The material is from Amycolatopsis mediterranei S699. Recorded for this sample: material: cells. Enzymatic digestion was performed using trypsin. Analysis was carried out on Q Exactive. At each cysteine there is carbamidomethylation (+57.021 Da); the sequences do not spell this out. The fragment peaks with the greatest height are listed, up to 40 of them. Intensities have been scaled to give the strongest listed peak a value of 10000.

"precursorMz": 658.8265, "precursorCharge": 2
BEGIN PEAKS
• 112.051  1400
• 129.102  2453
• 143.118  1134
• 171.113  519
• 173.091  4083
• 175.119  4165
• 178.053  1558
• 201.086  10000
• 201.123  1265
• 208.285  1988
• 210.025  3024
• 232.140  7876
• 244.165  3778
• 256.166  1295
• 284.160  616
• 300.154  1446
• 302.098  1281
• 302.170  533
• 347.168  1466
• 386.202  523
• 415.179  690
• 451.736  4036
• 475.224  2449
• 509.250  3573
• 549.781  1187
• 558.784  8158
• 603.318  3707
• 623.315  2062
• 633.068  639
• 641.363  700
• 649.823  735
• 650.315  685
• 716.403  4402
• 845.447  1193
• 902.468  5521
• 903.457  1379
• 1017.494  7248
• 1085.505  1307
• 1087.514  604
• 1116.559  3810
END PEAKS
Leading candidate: AEVDGELKQDGR
How sure: secure, 99%
Other possibilities: nothing close
PTMs: none
Chemical formula: C53H89N17O22
Monoisotopic mass: 1315.6368 Da
From protein: 5-oxopent-3-ene-1,2,5-tricarboxylate decarboxylase (RAM_08625, A0A9R0U772)
Protein positions: 184-195
Measured neutral mass: 1315.638 Da
Residues whose order the peaks leave open: A1-E2
Identified fragments: 173.091 -> a2 | 175.119 -> y1 | 201.086 -> b2 | 232.140 -> y2 | 300.154 -> b3 | 302.098 -> DGE internal | 347.168 -> y3 | 415.179 -> b4 | 451.736 -> y8^2 | 475.224 -> y4 | 509.250 -> y9^2 | 549.781 -> y10-H2O^2 | 558.784 -> y10^2 | 603.318 -> y5 | 649.823 -> precursor-H2O^2 | 650.315 -> precursor-NH3^2 | 716.403 -> y6 | 845.447 -> y7 | 902.468 -> y8 | 1017.494 -> y9 | 1085.505 -> b10 | 1116.559 -> y10